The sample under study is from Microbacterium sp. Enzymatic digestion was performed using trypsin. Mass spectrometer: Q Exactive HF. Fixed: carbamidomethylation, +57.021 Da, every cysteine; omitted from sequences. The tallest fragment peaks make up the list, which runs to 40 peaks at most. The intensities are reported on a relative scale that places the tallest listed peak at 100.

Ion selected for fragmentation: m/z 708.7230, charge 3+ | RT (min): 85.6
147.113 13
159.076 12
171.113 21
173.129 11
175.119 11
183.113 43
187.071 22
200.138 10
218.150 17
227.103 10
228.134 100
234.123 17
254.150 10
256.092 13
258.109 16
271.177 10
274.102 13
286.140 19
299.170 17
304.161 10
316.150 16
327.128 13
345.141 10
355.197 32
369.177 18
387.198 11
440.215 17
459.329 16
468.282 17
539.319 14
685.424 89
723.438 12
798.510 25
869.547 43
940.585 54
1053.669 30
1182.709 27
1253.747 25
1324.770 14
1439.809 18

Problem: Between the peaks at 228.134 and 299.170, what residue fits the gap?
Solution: A residue mass of 71.037, that of alanine (A), matches the observed gap of 71.036.

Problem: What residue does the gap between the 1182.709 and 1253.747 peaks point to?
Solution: A difference of 71.038 is observed; it matches alanine (A), residue mass 71.037.

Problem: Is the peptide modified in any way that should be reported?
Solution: No.

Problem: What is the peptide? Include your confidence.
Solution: GAVADASLDAAELAALPEKIAK
Posterior probability: 99%

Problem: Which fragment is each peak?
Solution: 147.113 (y(1)); 218.150 (y(2)); 459.329 (y(4)); 685.424 (y(6)); 798.510 (y(7)); 869.547 (y(8)); 940.585 (y(9)); 1053.669 (y(10)); 1182.709 (y(11)); 1253.747 (y(12)); 1439.809 (y(14)); 228.134 (b(3)); 299.170 (b(4)); 200.138 (a(3)); 271.177 (a(4)); 159.076 (internal AS); 171.113 (internal AV); 187.071 (internal AD); 227.103 (internal PE); 256.092 (internal DAS-H2O); 258.109 (internal ADA); 274.102 (internal DAS); 286.140 (internal VAD); 316.150 (internal SLD); 345.141 (internal ADAS); 355.197 (internal PEK); 468.282 (internal LPEK); 539.319 (internal PEKIA)

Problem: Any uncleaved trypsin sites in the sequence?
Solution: 1 in total, after K19.

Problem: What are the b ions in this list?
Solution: b3 and b4.

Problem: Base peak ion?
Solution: m/z 228.134 represents b(3), namely the first 3 residues (GAV), charge 1+.